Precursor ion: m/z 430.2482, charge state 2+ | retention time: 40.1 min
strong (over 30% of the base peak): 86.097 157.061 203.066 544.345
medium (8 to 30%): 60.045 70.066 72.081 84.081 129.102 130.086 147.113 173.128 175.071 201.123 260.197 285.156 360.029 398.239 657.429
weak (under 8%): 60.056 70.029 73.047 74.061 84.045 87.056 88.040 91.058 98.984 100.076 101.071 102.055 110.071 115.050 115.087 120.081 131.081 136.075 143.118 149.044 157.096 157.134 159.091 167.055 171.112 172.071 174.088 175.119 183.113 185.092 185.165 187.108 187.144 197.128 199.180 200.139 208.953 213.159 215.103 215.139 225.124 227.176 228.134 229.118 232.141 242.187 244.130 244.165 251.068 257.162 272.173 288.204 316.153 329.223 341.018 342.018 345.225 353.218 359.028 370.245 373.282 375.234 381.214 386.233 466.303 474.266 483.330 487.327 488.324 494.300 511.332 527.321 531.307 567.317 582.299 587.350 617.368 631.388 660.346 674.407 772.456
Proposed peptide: SDLGNLLK, probability 99%
Molecular formula: C37H66N10O13
Precursor error: +0.9 ppm
Share of listed intensity explained: 59%
Bonds covered: 7 of 7
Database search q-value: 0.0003
Organism: Homo sapiens
Observed mass: 858.482 Da
Peaks accounted for:
- 147.113: y1
- 260.197: y2
- 373.282: y3
- 487.327: y4
- 244.165: y4^2
- 544.345: y5
- 657.429: y6
- 772.456: y7
- 203.066: b2
- 316.153: b3
- 129.102: y1-H2O
- 130.086: y1-NH3
- 242.187: y2-H2O
- 527.321: y5-NH3
- 60.045: a1
- 175.071: a2
- 143.118: int(LG-CO)
- 171.112: int(LG)
- 172.071: int(GN)
- 199.180: int(LL-CO)
- 200.139: int(NL-CO)
- 201.123: int(DL-CO)
- 227.176: int(LL)
- 228.134: int(NL)
- 229.118: int(DL)
- 285.156: int(LGN)
- 398.239: int(LGNL)
- 84.081: immonium K-NH3
- 86.097: immonium L/I
- 87.056: immonium N
- 88.040: immonium D

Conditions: The analysed material came from Homo sapiens. Recorded for this sample: strain: HSkMC; material: skeletal muscle cells; genotype: overexpression of Flag-tagged cFeimin; treatment: adenoviral infection; bait Flag-cFeimin; time: 48 h differentiation; extract: anti-Flag (DYKDDDK) agarose pull-down; fraction: gel region 75-150 kDa. Proteins were cut into peptides with trypsin. Data were collected with HCD fragmentation on Orbitrap Fusion.